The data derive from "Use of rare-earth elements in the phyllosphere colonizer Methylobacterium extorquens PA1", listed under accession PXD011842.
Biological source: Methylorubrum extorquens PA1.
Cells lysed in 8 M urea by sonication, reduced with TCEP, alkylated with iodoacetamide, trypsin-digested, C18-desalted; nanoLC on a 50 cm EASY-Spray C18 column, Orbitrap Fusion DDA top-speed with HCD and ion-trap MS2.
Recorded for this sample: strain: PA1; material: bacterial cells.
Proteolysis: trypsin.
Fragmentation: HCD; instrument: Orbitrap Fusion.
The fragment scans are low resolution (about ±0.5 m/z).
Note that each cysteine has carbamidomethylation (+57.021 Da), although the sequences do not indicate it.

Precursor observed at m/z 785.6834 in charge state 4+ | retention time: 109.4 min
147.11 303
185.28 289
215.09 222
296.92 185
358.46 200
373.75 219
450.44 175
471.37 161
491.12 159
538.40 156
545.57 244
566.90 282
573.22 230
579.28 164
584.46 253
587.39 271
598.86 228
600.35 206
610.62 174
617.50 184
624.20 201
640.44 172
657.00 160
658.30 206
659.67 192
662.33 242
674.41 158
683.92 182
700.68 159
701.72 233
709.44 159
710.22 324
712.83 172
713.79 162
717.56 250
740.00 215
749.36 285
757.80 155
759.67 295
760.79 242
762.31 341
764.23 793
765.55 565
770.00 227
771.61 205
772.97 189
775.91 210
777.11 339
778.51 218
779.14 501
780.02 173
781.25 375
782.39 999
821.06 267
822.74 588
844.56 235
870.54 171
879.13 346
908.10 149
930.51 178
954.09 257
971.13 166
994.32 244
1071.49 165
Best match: LKGVLSEVTAAEGQIILFIDEMHTLVGAGK
Match probability: 0.90
Mods: none | Theoretical neutral mass: 3138.6999 Da | Mass error: +1.5 ppm | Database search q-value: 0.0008 | Source protein: Chaperone protein ClpB (clpB, B7L2I0) | Taxon: Methylorubrum extorquens | Observed mass: 3138.704 Da | Order taken from the database: L1-A10, A11-Q14, I16-M22, H23-G29
Peak labels: 147.11 -> y1, 782.39 -> y8, 822.74 -> y15++, 879.13 -> y16++, 1071.49 -> y20++, 709.44 -> b7-H2O or y13++, 781.25 -> p-H2O++++